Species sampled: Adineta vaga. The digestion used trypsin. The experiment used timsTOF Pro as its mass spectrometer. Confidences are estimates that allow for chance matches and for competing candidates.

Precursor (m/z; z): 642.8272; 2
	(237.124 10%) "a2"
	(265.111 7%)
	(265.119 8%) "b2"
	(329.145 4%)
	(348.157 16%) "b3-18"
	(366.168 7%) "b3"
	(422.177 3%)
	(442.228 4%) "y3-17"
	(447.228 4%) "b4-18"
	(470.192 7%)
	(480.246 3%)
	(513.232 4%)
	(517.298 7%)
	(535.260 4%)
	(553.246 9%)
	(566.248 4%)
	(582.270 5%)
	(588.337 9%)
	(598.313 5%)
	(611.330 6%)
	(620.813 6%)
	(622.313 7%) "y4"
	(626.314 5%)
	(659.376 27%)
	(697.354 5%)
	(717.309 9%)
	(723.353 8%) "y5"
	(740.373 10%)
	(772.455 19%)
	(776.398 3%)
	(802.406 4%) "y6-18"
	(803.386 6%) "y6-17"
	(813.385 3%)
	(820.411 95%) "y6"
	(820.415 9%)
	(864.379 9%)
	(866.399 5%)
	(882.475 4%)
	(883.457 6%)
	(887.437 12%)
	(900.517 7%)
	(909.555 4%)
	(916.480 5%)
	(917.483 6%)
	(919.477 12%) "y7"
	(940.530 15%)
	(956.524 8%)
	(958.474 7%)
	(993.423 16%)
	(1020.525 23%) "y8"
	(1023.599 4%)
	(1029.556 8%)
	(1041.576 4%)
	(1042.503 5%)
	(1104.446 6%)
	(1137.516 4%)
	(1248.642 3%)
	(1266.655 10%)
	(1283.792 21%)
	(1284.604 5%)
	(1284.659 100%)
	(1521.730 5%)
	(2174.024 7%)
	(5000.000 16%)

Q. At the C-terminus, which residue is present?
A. That is arginine (R).

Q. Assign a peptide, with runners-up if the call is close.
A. TYTVPTYFHR (0.99)

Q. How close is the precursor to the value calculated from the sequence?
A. The calculated m/z comes out at 642.8222, for an error of +7.8 ppm.

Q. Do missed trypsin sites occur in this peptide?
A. No.

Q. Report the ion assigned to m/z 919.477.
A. mz=919.477; ion=y7; description=the last 7 residues (VPTYFHR), charge 1+

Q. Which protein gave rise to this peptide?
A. 5'-nucleotidase domain-containing protein 3 (EDS130_LOCUS21798, A0A814RRC1, Adineta ricciae), residues 454 to 463; it is shared, with other genes numbering 5.